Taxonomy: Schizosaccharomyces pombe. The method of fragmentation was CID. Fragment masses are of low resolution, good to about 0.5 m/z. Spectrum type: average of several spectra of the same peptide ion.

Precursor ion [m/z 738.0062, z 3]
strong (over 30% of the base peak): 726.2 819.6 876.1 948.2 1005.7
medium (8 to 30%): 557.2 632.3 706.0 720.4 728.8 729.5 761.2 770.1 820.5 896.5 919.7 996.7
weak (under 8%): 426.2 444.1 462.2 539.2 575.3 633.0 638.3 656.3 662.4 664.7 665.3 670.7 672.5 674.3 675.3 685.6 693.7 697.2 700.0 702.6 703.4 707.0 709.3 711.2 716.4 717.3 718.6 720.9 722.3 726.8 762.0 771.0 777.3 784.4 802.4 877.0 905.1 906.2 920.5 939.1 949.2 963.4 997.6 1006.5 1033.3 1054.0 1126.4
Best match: DSDGSIVQFHYGEDSLDVTK (99%)
Modified residues: none | Molecular formula: C95H142N24O37 | Bond coverage: 10 of 19 | From protein: DNA-directed RNA polymerase I subunit rpa1 (rpa1, P15398) | Protein positions: 1053-1072 | Organism: Schizosaccharomyces pombe | Order not fixed by the main ion series: D1-S2, S5-V7, G12-E13, S15-K20
Peaks accounted for: b6-H2O or y5-H2O at 557.2, y11 2+ at 632.3, b7-H2O at 656.3, y6 at 662.4, b7 at 674.3, b7 isotope at 675.3, y12 2+ at 706.0, y13-H2O 2+ or y13-NH3 2+ at 761.2, y13 2+ at 770.1, y7 at 777.3, b8 at 802.4, y14 2+ or b15 2+ at 819.6, y15 2+ or b16 2+ at 876.1, y16 2+ at 919.7, y17 2+ at 948.2, y9 at 963.4, y18-H2O 2+ at 996.7, y18 2+ at 1005.7, y10 at 1126.4